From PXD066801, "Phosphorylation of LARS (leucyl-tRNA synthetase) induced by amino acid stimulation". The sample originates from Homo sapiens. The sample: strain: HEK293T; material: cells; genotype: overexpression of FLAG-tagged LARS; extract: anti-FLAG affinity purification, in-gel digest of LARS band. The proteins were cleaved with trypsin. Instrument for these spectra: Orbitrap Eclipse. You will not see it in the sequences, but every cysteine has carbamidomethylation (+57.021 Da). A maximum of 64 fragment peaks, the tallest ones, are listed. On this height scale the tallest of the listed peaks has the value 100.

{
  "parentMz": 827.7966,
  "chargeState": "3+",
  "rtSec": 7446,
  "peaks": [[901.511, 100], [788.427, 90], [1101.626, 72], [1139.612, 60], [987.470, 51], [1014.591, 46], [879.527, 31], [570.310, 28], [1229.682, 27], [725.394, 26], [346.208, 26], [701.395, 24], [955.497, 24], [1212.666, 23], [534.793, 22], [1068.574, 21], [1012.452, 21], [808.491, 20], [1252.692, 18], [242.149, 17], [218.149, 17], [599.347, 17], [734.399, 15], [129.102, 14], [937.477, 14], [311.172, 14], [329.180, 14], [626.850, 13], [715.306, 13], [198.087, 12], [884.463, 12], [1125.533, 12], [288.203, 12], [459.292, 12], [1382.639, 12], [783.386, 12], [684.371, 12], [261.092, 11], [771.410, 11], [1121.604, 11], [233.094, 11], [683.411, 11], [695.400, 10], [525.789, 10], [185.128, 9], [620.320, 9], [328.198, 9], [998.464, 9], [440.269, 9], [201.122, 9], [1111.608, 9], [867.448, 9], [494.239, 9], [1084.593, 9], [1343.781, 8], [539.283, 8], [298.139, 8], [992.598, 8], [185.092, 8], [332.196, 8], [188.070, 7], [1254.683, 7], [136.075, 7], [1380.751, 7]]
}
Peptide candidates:
- EMPVKVEAALALQSLISNQIQAK | 99%
PTMs: none | Molecular formula: C109H189N29O34S | Protein match: Importin-8 (IPO8, O15397) | Position in protein: 511-533 | Organism: Homo sapiens | Measured neutral mass: 2480.368 Da
Peak identities: {"y1-18": 129.102, "int(AL)": 185.128, "y2-17": 201.122, "y2": 218.149, "a2": 233.094, "int(LQ)": 242.149, "b2": 261.092, "y3-18": 328.198, "y3-17": 329.180, "y3": 346.208, "y4": 459.292, "b10-18(2+)": 525.789, "b10(2+)": 534.793, "b11(2+)": 570.310, "b12(2+)": 626.850, "b6": 684.371, "y6": 701.395, "b14-18(2+)": 725.394, "b14(2+)": 734.399, "y7": 788.427, "b8": 884.463, "y8": 901.511, "b9-18": 937.477, "b9": 955.497, "y9": 1014.591, "b10": 1068.574, "y10-17": 1084.593, "y10": 1101.626, "b11-18": 1121.604, "b11": 1139.612, "y11-17": 1212.666, "y11": 1229.682, "b12": 1252.692, "b13": 1380.751}